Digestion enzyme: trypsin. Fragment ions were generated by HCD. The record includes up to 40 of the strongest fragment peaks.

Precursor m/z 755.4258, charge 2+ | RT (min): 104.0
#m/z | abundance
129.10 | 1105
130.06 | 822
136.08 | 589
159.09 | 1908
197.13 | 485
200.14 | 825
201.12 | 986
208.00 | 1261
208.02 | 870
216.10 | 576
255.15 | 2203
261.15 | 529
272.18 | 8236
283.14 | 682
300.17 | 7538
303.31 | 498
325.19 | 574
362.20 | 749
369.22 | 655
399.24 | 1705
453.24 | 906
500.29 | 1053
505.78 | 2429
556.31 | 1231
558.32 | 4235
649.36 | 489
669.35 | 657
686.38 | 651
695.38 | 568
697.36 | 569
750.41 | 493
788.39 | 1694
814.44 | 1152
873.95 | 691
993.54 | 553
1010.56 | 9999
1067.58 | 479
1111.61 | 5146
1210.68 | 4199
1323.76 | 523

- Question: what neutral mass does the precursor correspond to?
  1508.837 Da, the result of (m/z minus 1.00728) times 2.

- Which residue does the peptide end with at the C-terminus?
  Lysine (K).

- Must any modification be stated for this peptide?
  Nope.

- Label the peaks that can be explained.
  y(2) (261.15) | y(3) (362.20) | y(5) (558.32) | y(6) (686.38) | y(7) (814.44) | y(9) (1010.56) | y(9)^2 (505.78) | y(10) (1111.61) | y(10)^2 (556.31) | y(11) (1210.68) | y(12) (1323.76) | b(2) (300.17) | b(3) (399.24) | b(4) (500.29) | y(1)-18 (129.10) | y(6)-17 (669.35) | y(9)-17 (993.54) | a(2) (272.18) | internal PV (197.13) | internal VT (201.12) | internal TN (216.10) | internal PVQ (325.19) | internal PVQQ (453.24) | internal PVQQPV (649.36) | immonium W (159.09)

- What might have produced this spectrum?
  {"WLVTPVQQPVTNK": "99%"}

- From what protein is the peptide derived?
  Eomesodermin homolog (Eomes, O54839), residues 539 to 551.

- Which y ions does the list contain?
  y2, y3, y5, y6, y7, y9, y10, y11 and y12.